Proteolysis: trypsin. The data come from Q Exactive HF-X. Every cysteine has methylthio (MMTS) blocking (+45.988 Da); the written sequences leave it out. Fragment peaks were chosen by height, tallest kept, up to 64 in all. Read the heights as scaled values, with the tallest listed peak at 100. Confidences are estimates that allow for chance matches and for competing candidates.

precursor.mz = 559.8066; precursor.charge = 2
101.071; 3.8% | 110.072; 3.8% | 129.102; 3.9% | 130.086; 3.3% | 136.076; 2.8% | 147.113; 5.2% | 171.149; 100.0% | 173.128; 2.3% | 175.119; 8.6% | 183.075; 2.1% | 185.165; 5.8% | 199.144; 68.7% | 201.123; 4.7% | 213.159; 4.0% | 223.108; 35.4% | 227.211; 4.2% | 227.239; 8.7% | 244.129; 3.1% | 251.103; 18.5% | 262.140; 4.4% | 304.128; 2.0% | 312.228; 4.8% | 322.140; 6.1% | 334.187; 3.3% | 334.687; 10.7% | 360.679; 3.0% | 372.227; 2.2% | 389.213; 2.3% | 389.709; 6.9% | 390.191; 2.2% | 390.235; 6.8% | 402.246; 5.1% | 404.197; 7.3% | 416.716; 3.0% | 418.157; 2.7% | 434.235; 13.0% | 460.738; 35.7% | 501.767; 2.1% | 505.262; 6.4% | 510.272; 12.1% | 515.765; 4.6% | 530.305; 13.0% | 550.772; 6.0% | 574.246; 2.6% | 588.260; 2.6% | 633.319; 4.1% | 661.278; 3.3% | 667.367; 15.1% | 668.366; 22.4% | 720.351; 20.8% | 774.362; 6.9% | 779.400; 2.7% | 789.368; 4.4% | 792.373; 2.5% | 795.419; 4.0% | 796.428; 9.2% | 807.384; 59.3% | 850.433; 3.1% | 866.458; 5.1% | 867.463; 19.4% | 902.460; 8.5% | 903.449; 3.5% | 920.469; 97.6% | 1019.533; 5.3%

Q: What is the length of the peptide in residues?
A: Number of residues: 10.

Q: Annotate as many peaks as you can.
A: 147.113: y1; 262.140: y2; 390.235: y3; 505.262: y4; 633.319: y5; 720.351: y6; 360.679: y6(2+); 807.384: y7; 404.197: y7(2+); 920.469: y8; 460.738: y8(2+); 1019.533: y9; 510.272: y9(2+); 199.144: b2; 312.228: b3; 129.102: y1-H2O; 130.086: y1-NH3; 244.129: y2-H2O; 372.227: y3-H2O; 789.368: y7-H2O; 902.460: y8-H2O; 903.449: y8-NH3; 171.149: a2; 173.128: int(LS-CO); 185.165: int(VL-CO); 201.123: int(LS); 213.159: int(VL); 418.157: int(SSQD); 101.071: imm. Q

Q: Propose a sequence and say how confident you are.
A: VVLSSQDKDK (confident, 99%)

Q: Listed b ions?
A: b2 and b3.